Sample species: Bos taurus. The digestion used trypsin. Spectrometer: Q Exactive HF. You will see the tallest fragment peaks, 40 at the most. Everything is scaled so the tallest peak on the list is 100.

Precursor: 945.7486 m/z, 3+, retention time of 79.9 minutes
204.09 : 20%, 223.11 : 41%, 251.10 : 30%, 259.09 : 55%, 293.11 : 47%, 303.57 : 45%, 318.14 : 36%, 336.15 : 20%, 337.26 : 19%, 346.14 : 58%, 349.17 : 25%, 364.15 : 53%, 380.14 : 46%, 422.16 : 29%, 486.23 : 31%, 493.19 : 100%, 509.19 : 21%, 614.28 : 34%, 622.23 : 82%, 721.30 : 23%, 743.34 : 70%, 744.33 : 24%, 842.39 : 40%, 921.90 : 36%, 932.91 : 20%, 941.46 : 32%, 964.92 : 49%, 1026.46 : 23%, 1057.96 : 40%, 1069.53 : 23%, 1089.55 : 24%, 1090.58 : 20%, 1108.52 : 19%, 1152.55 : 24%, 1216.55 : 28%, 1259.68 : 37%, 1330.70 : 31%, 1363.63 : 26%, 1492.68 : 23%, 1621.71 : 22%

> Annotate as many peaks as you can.
223.11 -> SY-CO internal, 251.10 -> SY internal, 259.09 -> EE internal, 293.11 -> YE internal, 336.15 -> a3, 346.14 -> b3-H2O, 349.17 -> y3, 364.15 -> b3, 380.14 -> SYE internal, 422.16 -> YEE internal, 486.23 -> y4, 493.19 -> b4, 509.19 -> SYEE internal, 614.28 -> y5, 622.23 -> b5, 721.30 -> b6, 743.34 -> y6, 842.39 -> y7, 932.91 -> y16-CH4SO++, 941.46 -> y8, 964.92 -> y16++, 1057.96 -> y18++, 1069.53 -> y9, 1216.55 -> y10, 1363.63 -> y11, 1492.68 -> y12, 1621.71 -> y13

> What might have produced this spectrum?
[Acetyl]-ASYEEVSVSGYEEFM[Oxidation]QVVEQHSDK
Assignment confidence: 0.99

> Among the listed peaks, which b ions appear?
b3, b4, b5 and b6.

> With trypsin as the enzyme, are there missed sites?
Missed cleavages: none.